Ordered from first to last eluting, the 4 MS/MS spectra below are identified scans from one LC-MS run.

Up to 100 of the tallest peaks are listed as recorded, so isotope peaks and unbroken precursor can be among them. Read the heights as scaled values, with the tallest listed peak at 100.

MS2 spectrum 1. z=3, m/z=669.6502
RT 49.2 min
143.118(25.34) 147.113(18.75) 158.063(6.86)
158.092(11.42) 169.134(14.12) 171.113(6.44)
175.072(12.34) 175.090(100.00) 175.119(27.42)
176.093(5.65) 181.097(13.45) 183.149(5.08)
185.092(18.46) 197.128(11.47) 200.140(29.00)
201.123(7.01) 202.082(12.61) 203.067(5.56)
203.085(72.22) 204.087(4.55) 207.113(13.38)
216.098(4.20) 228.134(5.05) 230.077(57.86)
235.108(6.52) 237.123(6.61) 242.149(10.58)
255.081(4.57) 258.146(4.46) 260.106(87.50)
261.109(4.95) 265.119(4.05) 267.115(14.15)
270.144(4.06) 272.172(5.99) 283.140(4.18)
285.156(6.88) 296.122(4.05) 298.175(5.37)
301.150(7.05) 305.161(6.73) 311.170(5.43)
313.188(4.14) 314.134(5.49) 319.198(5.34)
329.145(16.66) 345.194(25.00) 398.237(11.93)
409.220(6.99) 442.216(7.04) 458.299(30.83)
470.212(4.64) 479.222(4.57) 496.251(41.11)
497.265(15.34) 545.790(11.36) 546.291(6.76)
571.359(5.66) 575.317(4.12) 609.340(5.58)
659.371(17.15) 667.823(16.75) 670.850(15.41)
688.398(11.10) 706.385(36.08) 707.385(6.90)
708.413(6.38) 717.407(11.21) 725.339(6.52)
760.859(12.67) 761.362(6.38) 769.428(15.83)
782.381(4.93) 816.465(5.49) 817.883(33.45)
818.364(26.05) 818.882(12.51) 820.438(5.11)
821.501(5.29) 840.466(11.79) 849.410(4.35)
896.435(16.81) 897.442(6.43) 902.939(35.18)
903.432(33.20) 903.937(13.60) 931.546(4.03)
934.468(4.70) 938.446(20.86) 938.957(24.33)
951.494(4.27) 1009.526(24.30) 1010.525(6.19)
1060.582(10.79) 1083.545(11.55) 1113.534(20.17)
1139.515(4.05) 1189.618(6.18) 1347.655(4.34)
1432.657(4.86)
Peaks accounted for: 143.118 internal GL-CO, 158.092 y1-NH3, 171.113 internal GL, 175.072 internal SS, 175.090 a2, 175.119 y1, 176.093 a2 isotope, 200.140 internal LN-CO, 201.123 internal IS, 203.085 b2, 204.087 b2 isotope, 207.113 internal SF-CO, 228.134 internal LN, 235.108 internal SF, 242.149 internal AGL, 260.106 b3, 261.109 b3 isotope, 285.156 internal GLN, 298.175 internal PIS, 305.161 y2-NH3, 409.220 y3, 470.212 b5-NH3, 479.222 y4-NH3, 496.251 y4, 545.790 y9++, 546.291 y9++ isotope, 609.340 y5, 667.823 y11++, 706.385 y6, 707.385 y6 isotope, 725.339 y12++, 760.859 y13++, 761.362 y13++ isotope, 817.883 y14++, 820.438 y7, 902.939 y16++, 934.468 y8, 938.446 y17++, 1432.657 y12-NH3
Peptide: MAGLNADEDRNNPISSFR
How sure: 0.99
Elemental formula: C82H131N27O30S
Mass error: +0.6 ppm
Cleavages seen: 15 of 17
From protein: Cell division protein FtsA (ftsA, Q9ZKM3)
Residues: 72-89
Species: Helicobacter pylori
Precursor neutral mass: 2005.929 Da

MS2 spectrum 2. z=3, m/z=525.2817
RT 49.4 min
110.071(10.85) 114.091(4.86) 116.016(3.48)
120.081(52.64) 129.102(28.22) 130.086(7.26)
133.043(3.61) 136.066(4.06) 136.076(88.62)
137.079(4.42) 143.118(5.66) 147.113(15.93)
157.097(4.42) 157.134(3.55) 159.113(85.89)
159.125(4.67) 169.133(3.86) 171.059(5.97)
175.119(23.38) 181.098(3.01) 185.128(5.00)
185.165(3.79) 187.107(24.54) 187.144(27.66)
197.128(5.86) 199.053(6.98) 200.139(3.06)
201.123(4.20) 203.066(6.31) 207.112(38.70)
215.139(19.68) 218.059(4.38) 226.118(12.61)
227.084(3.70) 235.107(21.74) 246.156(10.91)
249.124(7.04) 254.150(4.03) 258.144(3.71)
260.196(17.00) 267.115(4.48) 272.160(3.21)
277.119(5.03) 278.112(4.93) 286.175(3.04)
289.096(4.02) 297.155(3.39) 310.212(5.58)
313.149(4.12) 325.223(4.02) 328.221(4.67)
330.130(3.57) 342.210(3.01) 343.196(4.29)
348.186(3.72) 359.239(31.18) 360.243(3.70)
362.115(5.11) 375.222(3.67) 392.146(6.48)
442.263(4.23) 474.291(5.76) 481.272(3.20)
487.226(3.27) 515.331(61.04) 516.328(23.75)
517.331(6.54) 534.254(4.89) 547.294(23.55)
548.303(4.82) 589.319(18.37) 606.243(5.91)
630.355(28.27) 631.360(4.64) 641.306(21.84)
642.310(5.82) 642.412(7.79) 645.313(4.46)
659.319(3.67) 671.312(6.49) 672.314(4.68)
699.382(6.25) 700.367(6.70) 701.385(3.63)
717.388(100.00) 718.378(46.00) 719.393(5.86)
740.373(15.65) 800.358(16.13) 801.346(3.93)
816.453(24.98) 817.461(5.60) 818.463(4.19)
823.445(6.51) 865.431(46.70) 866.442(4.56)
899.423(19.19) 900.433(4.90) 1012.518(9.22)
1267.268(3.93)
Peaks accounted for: 129.102 a2, 133.043 Imm-C(cam), 157.097 b2, 175.119 y1, 246.156 y2, 254.150 internal GTI-H2O, 258.144 b3, 272.160 internal GTI, 286.175 internal TIA, 289.096 internal AGC(cam), 342.210 y3-NH3, 343.196 internal GTIA, 359.239 y3, 360.243 y3 isotope, 442.263 b5, 481.272 b6-H2O, 515.331 y5, 630.355 y6, 631.360 y6 isotope, 641.306 b7-H2O, 642.310 b7-H2O isotope, 659.319 b7, 699.382 y7-H2O, 700.367 y7-NH3, 717.388 y7, 740.373 b8-H2O, 816.453 y8, 817.461 y8 isotope, 818.463 y8 2nd isotope
Peptide: VGTIAGC(cam)VVSDGVIAR
How sure: 0.99
Elemental formula: C66H116N20O22S
Mass error: -3.9 ppm
Cleavages seen: 11 of 15
From protein: Translation initiation factor IF-2 (infB, P55972)
Residues: 864-879
Species: Helicobacter pylori
Precursor neutral mass: 1572.823 Da
Probably co-isolated: SVFEDVDLK/2 at m/z 526.27, with 147.113 y1, 187.107 b2, 260.196 y2, 375.222 y3, 474.291 y4, 589.319 y5, 865.431 y7

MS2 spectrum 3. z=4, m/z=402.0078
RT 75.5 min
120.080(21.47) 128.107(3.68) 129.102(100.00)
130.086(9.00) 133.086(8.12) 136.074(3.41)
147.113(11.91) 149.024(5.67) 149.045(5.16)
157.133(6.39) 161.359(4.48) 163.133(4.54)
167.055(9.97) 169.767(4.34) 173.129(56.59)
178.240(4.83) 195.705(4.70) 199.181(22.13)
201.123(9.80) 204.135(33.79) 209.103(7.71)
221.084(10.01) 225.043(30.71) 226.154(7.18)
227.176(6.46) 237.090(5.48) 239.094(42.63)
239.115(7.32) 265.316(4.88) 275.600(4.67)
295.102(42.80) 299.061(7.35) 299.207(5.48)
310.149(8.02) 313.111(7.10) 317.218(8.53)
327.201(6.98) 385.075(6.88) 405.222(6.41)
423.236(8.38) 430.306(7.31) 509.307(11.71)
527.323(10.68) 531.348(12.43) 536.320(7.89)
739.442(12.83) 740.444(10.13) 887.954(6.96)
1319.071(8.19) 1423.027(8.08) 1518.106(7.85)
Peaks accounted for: 129.102 y1-H2O, 130.086 y1-NH3, 147.113 y1, 173.129 a2, 201.123 b2, 204.135 y2, 299.207 y3-H2O, 310.149 internal AHT, 317.218 y3, 327.201 internal KPT, 423.236 internal IAHT, 430.306 y4, 509.307 b5-H2O, 527.323 b5, 531.348 y5, 739.442 y7, 740.444 y7 isotope
Peptide: SIKPTLLIAHTIIGK
How sure: 0.99
Elemental formula: C75H133N19O19
Mass error: -0.3 ppm
Cleavages seen: 8 of 14
From protein: Transketolase (tkt, A0A438ZPL5)
Residues: 236-250
Species: Helicobacter pylori
Precursor neutral mass: 1604.002 Da

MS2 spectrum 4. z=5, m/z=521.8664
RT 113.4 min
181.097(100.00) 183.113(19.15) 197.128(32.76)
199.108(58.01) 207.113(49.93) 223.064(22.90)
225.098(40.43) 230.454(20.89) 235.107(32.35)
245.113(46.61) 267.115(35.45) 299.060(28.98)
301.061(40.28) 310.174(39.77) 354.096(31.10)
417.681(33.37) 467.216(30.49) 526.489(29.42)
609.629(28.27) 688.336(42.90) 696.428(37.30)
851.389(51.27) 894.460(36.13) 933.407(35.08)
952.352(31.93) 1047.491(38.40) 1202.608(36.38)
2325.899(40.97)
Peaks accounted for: 225.098 b2, 310.174 y2, 417.681 y6-NH3++, 467.216 b8++, 688.336 y5, 851.389 y6, 933.407 b8, 1202.608 b11
Peptide: SHNQHSIEIGVQIPTIYNTYYK
How sure: 0.90
Elemental formula: C118H177N31O36
Mass error: -0.6 ppm
Cleavages seen: 6 of 21
Precursor neutral mass: 2604.296 Da

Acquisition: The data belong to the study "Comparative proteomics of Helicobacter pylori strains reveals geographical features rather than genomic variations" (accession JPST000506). Sample conditions: organism: Helicobacter pylori. The enzyme used for digestion was trypsin.